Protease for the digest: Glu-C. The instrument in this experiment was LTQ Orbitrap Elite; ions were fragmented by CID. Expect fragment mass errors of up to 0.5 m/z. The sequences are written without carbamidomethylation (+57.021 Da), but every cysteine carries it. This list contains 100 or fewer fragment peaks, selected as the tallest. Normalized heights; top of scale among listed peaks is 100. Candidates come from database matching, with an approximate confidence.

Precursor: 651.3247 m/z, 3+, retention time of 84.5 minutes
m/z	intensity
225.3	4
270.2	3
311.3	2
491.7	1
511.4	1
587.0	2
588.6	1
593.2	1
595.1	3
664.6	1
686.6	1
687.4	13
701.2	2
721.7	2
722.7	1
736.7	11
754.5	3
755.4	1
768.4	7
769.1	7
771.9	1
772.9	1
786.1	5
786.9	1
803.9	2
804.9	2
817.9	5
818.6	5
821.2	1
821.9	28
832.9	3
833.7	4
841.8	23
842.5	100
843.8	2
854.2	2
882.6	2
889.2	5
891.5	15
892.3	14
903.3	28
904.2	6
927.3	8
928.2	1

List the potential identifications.
VAVPVTVHCDHLIEAYE - very strong

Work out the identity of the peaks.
{"270.2": "b3", "311.3": "y2", "786.1": "b14 2+", "821.9": "b15 2+", "832.9": "y14-H2O 2+", "841.8": "y14 2+", "891.5": "y15 2+", "903.3": "b16 2+", "927.3": "y16 2+"}

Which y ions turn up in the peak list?
y2, y14, y15 and y16.

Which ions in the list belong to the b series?
b3, b14, b15 and b16.

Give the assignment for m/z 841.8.
That peak, m/z 841.8, is y14 2+: the last 14 residues (PVTVHCDHLIEAYE), charge 2+.

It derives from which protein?
Aconitate hydratase, mitochondrial (SPAC24C9.06c, O13966), residues 125 to 141.